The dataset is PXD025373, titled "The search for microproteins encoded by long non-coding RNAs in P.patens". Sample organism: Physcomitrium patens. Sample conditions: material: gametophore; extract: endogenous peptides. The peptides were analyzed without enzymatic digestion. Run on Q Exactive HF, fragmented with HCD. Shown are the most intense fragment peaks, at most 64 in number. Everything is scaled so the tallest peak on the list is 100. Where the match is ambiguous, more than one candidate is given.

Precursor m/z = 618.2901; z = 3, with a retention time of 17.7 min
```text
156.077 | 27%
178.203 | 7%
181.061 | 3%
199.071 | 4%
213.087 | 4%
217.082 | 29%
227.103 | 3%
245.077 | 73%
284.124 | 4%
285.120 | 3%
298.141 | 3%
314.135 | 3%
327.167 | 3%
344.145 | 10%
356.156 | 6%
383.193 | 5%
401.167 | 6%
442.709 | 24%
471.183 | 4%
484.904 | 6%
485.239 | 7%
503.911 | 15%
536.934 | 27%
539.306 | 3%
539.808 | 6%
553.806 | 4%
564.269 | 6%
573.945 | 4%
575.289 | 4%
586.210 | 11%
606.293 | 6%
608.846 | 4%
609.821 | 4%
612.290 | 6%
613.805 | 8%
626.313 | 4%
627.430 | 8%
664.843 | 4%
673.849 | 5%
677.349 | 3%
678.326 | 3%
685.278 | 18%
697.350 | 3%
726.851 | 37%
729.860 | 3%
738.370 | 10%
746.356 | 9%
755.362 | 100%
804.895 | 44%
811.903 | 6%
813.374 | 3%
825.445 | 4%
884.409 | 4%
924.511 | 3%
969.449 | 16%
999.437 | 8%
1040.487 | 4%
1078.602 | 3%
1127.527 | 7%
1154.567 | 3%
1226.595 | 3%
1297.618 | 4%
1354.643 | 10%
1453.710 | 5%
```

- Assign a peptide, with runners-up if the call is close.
  DEVGPEVKDAKVDDAEH - high

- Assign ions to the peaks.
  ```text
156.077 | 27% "y1"
178.203 | 7% "?"
181.061 | 3% "?"
199.071 | 4% "?"
213.087 | 4% "?"
217.082 | 29% "a2"
227.103 | 3% "internal-PE"
245.077 | 73% "b2"
284.124 | 4% "internal-GPE"
285.120 | 3% "y2"
298.141 | 3% "?"
314.135 | 3% "?"
327.167 | 3% "?"
344.145 | 10% "b3"
356.156 | 6% "y3"
383.193 | 5% "internal-EVGP"
401.167 | 6% "b4"
442.709 | 24% "y8++"
471.183 | 4% "y4"
484.904 | 6% "?"
485.239 | 7% "?"
503.911 | 15% "y14+++"
536.934 | 27% "y15+++"
539.306 | 3% "?"
539.808 | 6% "?"
553.806 | 4% "?"
564.269 | 6% "y10++"
573.945 | 4% "?"
575.289 | 4% "?"
586.210 | 11% "y5"
606.293 | 6% "?"
608.846 | 4% "?"
609.821 | 4% "?"
612.290 | 6% "prec-H2O+++"
613.805 | 8% "y11++"
626.313 | 4% "?"
627.430 | 8% "?"
664.843 | 4% "?"
673.849 | 5% "?"
677.349 | 3% "?"
678.326 | 3% "y12++"
685.278 | 18% "y6"
697.350 | 3% "?"
726.851 | 37% "y13++"
729.860 | 3% "?"
738.370 | 10% "?"
746.356 | 9% "y14-H2O++"
755.362 | 100% "y14++"
804.895 | 44% "y15++"
811.903 | 6% "?"
813.374 | 3% "y7"
825.445 | 4% "?"
884.409 | 4% "y8"
924.511 | 3% "?"
969.449 | 16% "b9"
999.437 | 8% "y9"
1040.487 | 4% "b10"
1078.602 | 3% "?"
1127.527 | 7% "y10"
1154.567 | 3% "?"
1226.595 | 3% "y11"
1297.618 | 4% "?"
1354.643 | 10% "?"
1453.710 | 5% "?"
```